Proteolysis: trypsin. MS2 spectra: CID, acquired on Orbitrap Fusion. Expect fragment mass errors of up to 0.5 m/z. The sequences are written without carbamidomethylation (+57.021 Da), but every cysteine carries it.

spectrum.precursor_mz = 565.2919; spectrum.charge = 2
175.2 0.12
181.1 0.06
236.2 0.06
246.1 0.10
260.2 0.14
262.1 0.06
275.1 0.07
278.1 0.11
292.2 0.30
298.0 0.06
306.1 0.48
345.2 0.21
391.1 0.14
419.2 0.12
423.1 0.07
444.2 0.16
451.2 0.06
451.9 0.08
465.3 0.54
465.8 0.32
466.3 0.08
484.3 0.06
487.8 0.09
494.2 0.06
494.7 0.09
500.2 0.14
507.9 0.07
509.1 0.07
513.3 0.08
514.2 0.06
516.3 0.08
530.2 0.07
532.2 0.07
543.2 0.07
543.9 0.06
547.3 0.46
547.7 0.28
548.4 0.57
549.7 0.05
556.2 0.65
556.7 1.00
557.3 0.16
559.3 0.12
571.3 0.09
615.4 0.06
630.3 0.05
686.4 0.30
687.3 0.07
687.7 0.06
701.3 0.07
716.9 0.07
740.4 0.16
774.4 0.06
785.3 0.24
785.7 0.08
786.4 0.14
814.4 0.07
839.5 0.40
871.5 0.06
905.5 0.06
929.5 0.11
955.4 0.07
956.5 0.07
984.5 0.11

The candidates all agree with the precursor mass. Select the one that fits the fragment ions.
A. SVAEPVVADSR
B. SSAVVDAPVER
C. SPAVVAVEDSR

B (SSAVVDAPVER). Count of matched b and y ions: 5 for A, 11 for B and 3 for C.

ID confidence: 99%
Assignments:
mz,ion
175.2,y1 or b2
246.1,b3
345.2,b4
444.2,b5
500.2,y4
556.7,precursor-H2O^2+
559.3,b6
571.3,y5
630.3,b7
686.4,y6
687.3,y6 M+1
785.3,y7